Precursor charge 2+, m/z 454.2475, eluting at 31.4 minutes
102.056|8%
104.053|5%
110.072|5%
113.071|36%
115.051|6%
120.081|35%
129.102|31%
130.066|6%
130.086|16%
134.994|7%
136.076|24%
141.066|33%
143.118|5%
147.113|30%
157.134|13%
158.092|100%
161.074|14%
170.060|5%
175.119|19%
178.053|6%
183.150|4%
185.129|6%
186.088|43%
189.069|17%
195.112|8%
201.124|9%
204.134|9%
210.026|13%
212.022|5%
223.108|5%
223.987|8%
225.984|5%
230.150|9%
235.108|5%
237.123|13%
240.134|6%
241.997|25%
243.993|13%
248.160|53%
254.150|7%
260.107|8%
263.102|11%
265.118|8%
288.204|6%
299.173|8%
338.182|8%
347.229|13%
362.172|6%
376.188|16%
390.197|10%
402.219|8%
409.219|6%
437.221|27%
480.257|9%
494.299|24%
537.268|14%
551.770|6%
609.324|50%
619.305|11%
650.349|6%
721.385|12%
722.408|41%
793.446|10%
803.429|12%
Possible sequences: {"NALDFVTK": "near certain"}
Modified residues: none
Formula: C41H66N10O13
Mass error: -0.7 ppm
Intensity explained: 53%
Cleavages seen: 7 of 7
Precursor neutral mass: 906.480 Da
Ion assignments:
102.056|8% none
104.053|5% none
110.072|5% none
113.071|36% none
115.051|6% none
120.081|35% imm(F)
129.102|31% y1-18
130.066|6% none
130.086|16% y1-17
134.994|7% none
136.076|24% none
141.066|33% none
143.118|5% none
147.113|30% y1
157.134|13% internal AL-28
158.092|100% a2
161.074|14% none
170.060|5% none
175.119|19% none
178.053|6% none
183.150|4% none
185.129|6% internal AL
186.088|43% b2
189.069|17% none
195.112|8% none
201.124|9% internal VT
204.134|9% none
210.026|13% none
212.022|5% none
223.108|5% none
223.987|8% none
225.984|5% none
230.150|9% y2-18
235.108|5% internal DF-28
237.123|13% none
240.134|6% none
241.997|25% none
243.993|13% none
248.160|53% y2
254.150|7% none
260.107|8% none
263.102|11% internal DF
265.118|8% none
288.204|6% none
299.173|8% b3
338.182|8% none
347.229|13% y3
362.172|6% internal DFV
376.188|16% internal LDF
390.197|10% none
402.219|8% none
409.219|6% none
437.221|27% none
480.257|9% none
494.299|24% y4
537.268|14% none
551.770|6% none
609.324|50% y5
619.305|11% none
650.349|6% none
721.385|12% none
722.408|41% y6
793.446|10% y7
803.429|12% none

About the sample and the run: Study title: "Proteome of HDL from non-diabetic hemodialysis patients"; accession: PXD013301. Sample organism: Homo sapiens. The sample: material: HDL from plasma; clinical group: hemodialysis, non-diabetic. Protein cleavage by trypsin. The instrument in this experiment was Q Exactive.